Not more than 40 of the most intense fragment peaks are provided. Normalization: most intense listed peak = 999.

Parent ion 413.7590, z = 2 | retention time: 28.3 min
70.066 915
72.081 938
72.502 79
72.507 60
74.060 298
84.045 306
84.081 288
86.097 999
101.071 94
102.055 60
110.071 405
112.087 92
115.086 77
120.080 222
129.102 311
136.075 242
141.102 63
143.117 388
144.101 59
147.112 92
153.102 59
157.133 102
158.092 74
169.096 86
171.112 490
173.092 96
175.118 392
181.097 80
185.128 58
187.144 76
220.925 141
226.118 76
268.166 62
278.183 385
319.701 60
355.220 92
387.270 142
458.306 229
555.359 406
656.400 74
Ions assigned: L/I immonium 86.097 | V immonium 72.081 | P immonium 70.066 | b2 171.112 | y5 555.359 | y1 175.118 | a2 143.117 | y5^2 278.183 | T immonium 74.060 | y4 458.306 | y3 387.270 | AT internal 173.092 | R-NH3 immonium 112.087 | y7-H2O^2 355.220 | PA internal 169.096 | y1-NH3 158.092 | y6 656.400 | PA-CO internal 141.102 | PAV internal 268.166 | y6-H2O^2 319.701 | b2-H2O 153.102
Possible peptides: {"VATPAVLR": "99%"}
Modified residues: none
Molecular formula: C37H67N11O10
Monoisotopic mass: 825.5072 Da
Precursor mass error: -4.6 ppm
Explained intensity: 69%
Backbone bonds with an ion: 5 of 7
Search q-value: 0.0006
Residues the ladder does not order: V1-A2, V6-L7

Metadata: This sample is of Nitrospira moscoviensis origin. Experimental condition: run type: fraction series; strain: M-1; genome: NZ_CP011801.1; material: cells; medium: NOB mineral salts medium with nitrite; setting: membrane bioreactor, steady state; extract: soluble protein fraction, high pH reversed-phase fractionated; fraction: high pH fraction 3. Protein cleavage by trypsin. MS/MS acquired on Q Exactive.